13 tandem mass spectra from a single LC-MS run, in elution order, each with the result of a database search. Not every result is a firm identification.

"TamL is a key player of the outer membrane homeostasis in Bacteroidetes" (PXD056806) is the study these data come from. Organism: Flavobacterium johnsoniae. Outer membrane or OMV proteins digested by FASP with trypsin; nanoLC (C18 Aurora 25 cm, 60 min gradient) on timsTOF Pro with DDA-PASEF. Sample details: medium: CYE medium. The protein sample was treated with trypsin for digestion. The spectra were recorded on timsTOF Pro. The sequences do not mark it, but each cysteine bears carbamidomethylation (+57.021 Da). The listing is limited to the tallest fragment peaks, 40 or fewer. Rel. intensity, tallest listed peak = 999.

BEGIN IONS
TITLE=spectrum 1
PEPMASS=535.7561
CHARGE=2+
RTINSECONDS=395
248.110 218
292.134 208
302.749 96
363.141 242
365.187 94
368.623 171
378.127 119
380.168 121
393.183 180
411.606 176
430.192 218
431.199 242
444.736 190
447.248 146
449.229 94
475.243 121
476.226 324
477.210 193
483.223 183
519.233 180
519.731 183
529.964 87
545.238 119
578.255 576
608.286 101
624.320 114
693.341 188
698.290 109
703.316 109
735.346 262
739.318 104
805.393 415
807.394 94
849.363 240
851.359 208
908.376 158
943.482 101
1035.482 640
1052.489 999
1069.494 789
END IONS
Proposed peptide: QHNIMQDGK [0.90]
Explained peaks: y5 = 578.26, y7 = 805.39, b3 = 380.17, y4-17 = 430.19, b2-18 = 248.11, b3-17 = 363.14, b4-18 = 475.24, b4-17 = 476.23, b7-18 = 849.36

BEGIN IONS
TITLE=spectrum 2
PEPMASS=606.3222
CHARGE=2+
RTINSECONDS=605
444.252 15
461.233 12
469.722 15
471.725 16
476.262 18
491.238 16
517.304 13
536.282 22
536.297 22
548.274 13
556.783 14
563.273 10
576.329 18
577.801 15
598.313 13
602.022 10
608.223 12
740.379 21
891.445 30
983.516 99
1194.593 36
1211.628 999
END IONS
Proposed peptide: VESRPPSHFR [0.90]
Explained peaks: y6 = 740.38, y8 = 983.52, y9(2+) = 556.78, y9-17(2+) = 548.27, parent = 1211.63

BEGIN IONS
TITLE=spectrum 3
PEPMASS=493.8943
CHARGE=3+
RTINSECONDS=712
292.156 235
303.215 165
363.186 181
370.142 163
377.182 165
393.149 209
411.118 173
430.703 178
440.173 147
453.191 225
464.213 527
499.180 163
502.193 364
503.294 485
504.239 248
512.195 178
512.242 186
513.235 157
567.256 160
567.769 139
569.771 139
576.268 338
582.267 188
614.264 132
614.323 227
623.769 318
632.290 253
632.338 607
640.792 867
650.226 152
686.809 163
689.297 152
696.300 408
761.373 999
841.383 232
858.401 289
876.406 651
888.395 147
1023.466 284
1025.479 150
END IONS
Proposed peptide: AQEQFDEEEARK [0.99]
Explained peaks: y2 = 303.22, y4 = 503.29, y5 = 632.34, y6 = 761.37, y7 = 876.41, y8 = 1023.47, y8(2+) = 512.24, y9(2+) = 576.27, y10(2+) = 640.79, y5-18 = 614.32, y7-18 = 858.40, y9-18(2+) = 567.26, y11-17(2+) = 696.30, b4-17 = 440.17

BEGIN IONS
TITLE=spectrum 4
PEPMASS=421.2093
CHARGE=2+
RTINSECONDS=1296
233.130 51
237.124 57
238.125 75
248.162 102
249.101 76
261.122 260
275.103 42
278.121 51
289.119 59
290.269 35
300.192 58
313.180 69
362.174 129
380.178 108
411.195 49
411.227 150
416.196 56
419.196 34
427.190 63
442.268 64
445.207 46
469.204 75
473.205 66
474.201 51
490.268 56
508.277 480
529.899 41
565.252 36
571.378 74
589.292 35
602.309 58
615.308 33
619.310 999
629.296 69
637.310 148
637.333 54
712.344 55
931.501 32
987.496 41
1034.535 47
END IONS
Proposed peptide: GFEPYTK [0.98]
Explained peaks: y2 = 248.16, y3 = 411.23, y4 = 508.28, y5 = 637.31, y4-18 = 490.27, y5-18 = 619.31, PY-28 internal = 233.13, PY internal = 261.12, PYT internal = 362.17

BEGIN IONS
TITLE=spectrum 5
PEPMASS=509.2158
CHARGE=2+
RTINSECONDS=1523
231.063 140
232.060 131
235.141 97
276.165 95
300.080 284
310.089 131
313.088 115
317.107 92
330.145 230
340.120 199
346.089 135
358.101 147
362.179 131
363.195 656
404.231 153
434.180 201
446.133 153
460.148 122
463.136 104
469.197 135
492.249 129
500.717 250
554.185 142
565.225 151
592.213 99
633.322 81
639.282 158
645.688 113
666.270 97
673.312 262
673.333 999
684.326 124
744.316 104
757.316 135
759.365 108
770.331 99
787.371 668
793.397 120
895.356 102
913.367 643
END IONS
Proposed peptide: DDNYFTSR [0.90]
Explained peaks: y3 = 363.20, y5 = 673.33, y6 = 787.37, b2 = 231.06, y4-18 = 492.25, a3 = 317.11

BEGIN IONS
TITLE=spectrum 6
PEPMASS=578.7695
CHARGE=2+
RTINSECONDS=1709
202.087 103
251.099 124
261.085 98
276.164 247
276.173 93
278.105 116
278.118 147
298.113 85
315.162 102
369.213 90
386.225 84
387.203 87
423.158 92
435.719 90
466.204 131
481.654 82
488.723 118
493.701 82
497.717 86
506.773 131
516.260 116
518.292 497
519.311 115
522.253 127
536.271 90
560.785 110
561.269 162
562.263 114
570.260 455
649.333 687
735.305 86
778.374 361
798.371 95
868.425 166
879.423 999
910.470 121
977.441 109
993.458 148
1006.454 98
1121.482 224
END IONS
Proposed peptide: YNTEMIETR [0.99]
Explained peaks: y2 = 276.16, y4 = 518.29, y5 = 649.33, y6 = 778.37, y7 = 879.42, y8 = 993.46, y8-17(2+) = 488.72, b2-17 = 261.09, b6-17 = 735.31, parent-17(2+) = 570.26

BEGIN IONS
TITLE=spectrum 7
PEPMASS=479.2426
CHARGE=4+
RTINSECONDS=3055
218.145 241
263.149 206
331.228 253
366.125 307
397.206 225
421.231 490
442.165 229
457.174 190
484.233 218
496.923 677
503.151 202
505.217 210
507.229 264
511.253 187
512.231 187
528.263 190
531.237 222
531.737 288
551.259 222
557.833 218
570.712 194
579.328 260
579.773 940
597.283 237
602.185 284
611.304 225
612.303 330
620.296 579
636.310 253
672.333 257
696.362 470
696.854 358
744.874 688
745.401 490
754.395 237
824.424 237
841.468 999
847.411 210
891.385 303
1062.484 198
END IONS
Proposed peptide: VYYPGLENHPFHEIAK [0.90]
Explained peaks: y3 = 331.23, y7 = 841.47, y7(2+) = 421.23, y10(2+) = 611.30, y12(2+) = 696.36, y13(2+) = 744.87, y13(3+) = 496.92, y5-18 = 579.33, y7-17 = 824.42, PGLE internal = 397.21, PGLEN internal = 511.25

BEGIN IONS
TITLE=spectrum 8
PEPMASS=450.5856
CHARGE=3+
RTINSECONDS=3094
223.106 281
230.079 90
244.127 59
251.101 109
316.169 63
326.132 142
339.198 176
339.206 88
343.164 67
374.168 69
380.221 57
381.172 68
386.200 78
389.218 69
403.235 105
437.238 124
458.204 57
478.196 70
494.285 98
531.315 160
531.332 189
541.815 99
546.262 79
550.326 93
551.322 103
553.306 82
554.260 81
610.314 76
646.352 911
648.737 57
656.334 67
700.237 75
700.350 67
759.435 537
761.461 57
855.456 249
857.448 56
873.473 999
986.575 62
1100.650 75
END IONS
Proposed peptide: SYIINIDKVER [0.99]
Explained peaks: y3 = 403.24, y4 = 531.33, y5 = 646.35, y6 = 759.44, y6(2+) = 380.22, y7 = 873.47, y7(2+) = 437.24, y8 = 986.58, y9(2+) = 550.33, b2 = 251.10, y3-17 = 386.20, y7-18 = 855.46, y9-17(2+) = 541.82, a2 = 223.11, DK internal = 244.13

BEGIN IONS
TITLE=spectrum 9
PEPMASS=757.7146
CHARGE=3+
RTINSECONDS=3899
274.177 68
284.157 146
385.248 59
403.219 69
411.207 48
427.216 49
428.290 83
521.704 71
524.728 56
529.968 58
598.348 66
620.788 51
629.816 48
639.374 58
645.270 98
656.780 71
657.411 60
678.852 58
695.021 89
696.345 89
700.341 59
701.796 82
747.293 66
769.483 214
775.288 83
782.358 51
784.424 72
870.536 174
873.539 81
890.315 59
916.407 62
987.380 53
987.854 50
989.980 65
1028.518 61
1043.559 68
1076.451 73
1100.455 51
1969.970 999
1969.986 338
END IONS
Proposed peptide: STIPCKNDCPDITIEVPIAK [0.90]
Explained peaks: y4 = 428.29, y7 = 769.48, y7(2+) = 385.25, y8 = 870.54, y11(2+) = 598.35, y17 = 1969.97, y18(3+) = 695.02, b8 = 916.41, b9 = 1076.45, y6-17 = 639.37, b3-18 = 284.16, a3 = 274.18, PDIT internal = 427.22, PCKNDC internal = 775.29

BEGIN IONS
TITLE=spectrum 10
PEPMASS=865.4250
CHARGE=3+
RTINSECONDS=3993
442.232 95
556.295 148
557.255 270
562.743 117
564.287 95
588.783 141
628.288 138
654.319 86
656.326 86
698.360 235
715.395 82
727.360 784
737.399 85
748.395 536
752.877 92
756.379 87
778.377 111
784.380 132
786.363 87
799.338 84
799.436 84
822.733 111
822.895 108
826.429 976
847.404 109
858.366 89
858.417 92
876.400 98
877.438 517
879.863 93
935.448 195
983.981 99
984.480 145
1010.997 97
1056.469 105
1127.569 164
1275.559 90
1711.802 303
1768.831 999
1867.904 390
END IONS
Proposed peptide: LQEADAVVGPFYQNNAESTANSLR [0.90]
Explained peaks: y7 = 748.40, y8 = 877.44, y11(2+) = 588.78, y15 = 1711.80, y16 = 1768.83, y17 = 1867.90, y18(2+) = 983.98, b4 = 442.23, b5 = 557.26, b6 = 628.29, b7 = 727.36, b8 = 826.43, b11 = 1127.57, y15-18(2+) = 847.40, y16-17(2+) = 876.40, y19-17(2+) = 1011.00, y18(2+)+i = 984.48

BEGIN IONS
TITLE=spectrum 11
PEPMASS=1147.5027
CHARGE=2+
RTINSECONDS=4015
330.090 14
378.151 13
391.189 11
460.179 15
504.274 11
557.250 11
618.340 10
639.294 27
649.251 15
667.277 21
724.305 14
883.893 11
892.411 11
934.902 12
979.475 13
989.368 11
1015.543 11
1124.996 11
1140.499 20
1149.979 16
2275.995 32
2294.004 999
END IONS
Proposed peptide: YTMDGVGNFDTNFSQNINEK [0.60]
Explained peaks: y8 = 979.48, y16(2+) = 892.41, b6 = 667.28, b7 = 724.31, y16-17(2+) = 883.89, b3-18 = 378.15, parent = 2294.00

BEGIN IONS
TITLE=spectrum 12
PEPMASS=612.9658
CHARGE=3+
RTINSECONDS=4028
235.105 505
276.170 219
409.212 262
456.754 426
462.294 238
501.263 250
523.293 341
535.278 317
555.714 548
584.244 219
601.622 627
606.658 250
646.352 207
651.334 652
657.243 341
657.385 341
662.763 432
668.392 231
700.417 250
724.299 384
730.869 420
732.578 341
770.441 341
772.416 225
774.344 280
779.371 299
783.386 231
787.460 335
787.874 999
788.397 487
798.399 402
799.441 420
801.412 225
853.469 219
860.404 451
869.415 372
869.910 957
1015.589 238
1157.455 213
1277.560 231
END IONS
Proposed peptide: VYNGKDFNTFEIDFK [0.90]
Explained peaks: y3 = 409.21, y5 = 651.33, y6 = 798.40, y12(2+) = 730.87, y13(2+) = 787.87, y14(2+) = 869.42, y2-18 = 276.17, y13-17(2+) = 779.37, y14-18(2+) = 860.40

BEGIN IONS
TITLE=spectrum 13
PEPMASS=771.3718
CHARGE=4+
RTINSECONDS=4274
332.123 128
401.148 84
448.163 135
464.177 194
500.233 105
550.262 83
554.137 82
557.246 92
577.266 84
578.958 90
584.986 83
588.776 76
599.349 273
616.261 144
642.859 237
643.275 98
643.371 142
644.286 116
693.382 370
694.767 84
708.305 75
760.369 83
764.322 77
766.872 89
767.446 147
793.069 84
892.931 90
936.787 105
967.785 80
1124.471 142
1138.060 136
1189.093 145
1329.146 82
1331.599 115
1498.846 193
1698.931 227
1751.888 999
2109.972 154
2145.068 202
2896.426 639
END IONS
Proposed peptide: NYADIMTEGEMEAELTSPPHVPKPVGNR [0.90]
Explained peaks: y7 = 767.45, y11(2+) = 599.35, y12(2+) = 642.86, y13(2+) = 693.38, y14 = 1498.85, y16 = 1698.93, y20 = 2145.07, b4 = 464.18, b5 = 577.27, b6 = 708.31, b10 = 1124.47, b3-17 = 332.12, parent-18(4+) = 766.87